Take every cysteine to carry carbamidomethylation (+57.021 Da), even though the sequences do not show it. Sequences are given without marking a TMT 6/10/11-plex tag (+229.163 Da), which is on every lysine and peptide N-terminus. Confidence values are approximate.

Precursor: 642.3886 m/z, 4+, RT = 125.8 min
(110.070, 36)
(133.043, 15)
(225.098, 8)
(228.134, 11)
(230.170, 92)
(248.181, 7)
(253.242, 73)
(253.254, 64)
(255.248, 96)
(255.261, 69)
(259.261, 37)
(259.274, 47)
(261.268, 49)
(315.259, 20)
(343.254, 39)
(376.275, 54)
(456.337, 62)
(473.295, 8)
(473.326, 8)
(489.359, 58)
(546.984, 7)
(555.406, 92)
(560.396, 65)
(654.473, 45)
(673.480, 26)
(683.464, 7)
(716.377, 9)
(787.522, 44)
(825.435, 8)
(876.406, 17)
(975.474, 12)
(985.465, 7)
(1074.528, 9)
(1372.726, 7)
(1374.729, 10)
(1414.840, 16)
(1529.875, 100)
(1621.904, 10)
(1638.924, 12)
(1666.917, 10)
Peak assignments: 376.275 (y1 +K); 489.359 (y2 +L); 560.396 (y3 +A); 673.480 (y4 +L); 787.522 (y5 +N); 343.254 (b1 +I); 456.337 (b2 +I); 555.406 (b3 +V); 654.473 (b4 +V); 1414.840 (b8); 1529.875 (b9 +D); 315.259 (a1); 228.134 (int(IN)); 716.377 (int(NEKD)); 110.070 (immonium H); 133.043 (immonium C(cam)); 230.170 (intact tag)
Best match: IIVVCNEKDHINLALK, 0.99
Formula: C107[13C]12H203N26[15N]3O30S
Theoretical neutral mass: 2565.5285 Da
Matched intensity: 57%
Bonds covered: 11 of 15
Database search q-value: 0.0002
Protein: Large subunit ribosomal protein L1 (MGAL_10B008588, A0A8B6DPS0)
Protein's organism: Mytilus galloprovincialis
Measured neutral mass: 2565.525 Da
Residues whose order the peaks leave open: C5-K8, H10-I11

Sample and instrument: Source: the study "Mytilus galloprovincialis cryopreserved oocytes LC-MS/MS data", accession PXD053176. Sample source (organism): Mytilus galloprovincialis. The sample: material: oocytes; multiplexed conditions: seawater control, DMSO 1.5 M, ethylene glycol 1.5 M, each cryoprotectant with flash freezing or monitored slow freezing; fraction: 7. Cleaved with trypsin. Acquisition instrument: LTQ Orbitrap Elite.